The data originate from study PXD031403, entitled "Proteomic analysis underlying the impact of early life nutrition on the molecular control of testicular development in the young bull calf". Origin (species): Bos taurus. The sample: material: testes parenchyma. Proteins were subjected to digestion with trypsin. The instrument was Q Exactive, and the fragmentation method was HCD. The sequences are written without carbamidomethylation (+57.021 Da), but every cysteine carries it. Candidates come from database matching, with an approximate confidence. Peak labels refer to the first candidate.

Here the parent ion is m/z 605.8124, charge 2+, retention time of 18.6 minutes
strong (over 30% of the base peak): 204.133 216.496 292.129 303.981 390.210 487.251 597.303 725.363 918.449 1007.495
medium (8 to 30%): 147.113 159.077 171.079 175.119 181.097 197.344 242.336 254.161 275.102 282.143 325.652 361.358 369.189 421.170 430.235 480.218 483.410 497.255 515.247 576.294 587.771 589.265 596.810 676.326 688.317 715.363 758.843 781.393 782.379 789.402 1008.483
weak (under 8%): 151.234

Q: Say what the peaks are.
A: y1 +K 147.113 | y2 +G 204.133 | y4 +PE 430.235 | y5 +G 487.251 | b2 +RP 254.161 | b3 +D 369.189 | b4 +Q 497.255 | b7 +LNG 781.393 | b9 +PE 1007.495 | b4-NH3 480.218 | prec-H2O++ 596.810 | prec-NH3++ 597.303

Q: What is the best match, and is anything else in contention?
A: RPDQLNGPEGK 99%

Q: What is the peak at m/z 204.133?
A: Identity of m/z 204.133: y2 - the last 2 residues (GK), charge 1+.

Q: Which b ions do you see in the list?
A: b2, b3, b4, b7 and b9.